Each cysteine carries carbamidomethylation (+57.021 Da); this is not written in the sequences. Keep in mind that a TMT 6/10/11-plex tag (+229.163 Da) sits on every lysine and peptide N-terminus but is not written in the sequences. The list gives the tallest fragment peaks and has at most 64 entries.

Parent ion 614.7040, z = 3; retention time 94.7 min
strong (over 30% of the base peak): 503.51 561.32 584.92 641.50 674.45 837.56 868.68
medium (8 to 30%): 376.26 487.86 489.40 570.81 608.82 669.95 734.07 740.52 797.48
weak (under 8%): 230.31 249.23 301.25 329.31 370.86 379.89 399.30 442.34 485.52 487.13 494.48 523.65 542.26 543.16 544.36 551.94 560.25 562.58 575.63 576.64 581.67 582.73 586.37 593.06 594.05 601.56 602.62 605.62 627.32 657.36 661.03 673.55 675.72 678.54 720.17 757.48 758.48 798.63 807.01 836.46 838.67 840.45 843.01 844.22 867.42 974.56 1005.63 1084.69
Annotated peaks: {"301.25": "a1", "329.31": "b1", "376.26": "y1", "399.30": "b6 2+", "442.34": "b2", "487.86": "y6 2+", "503.51": "b8 2+", "544.36": "y3-NH3", "551.94": "y8 2+", "561.32": "y3", "584.92": "b9 2+", "601.56": "y9 2+", "608.82": "parent-H2O 3+", "641.50": "b4 or b10 2+", "669.95": "b11 2+", "674.45": "y4", "734.07": "b12 2+", "740.52": "b5", "757.48": "y12 2+", "797.48": "b6", "798.63": "b6 M+1", "837.56": "y5", "838.67": "y5 M+1", "868.68": "b7", "974.56": "y6", "1005.63": "b8"}
Peptide: VLQAVGAHYLGQK, probability 0.99
PTMs: only the fixed ones
Elemental formula: C79[13C]8H142N20[15N]2O21
Theoretical neutral mass: 1841.0929 Da
Intensity explained: 78%
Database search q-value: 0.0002
From protein: proline--tRNA ligase (PAPYR_8004, A0ABQ8UBN1)
Protein's organism: Paratrimastix pyriformis

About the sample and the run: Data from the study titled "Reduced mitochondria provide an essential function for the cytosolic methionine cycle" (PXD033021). The sample was taken from Paratrimastix pyriformis. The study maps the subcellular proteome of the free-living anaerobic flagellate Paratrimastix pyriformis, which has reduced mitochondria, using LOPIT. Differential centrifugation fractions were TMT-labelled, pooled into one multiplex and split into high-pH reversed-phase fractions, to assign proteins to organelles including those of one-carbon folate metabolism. Recorded for this sample: material: cells; tmt channels: differential centrifugation subcellular fractions (LOPIT). Digested with trypsin. Instrument: Orbitrap Fusion, CID. Expect fragment mass errors of up to 0.5 m/z.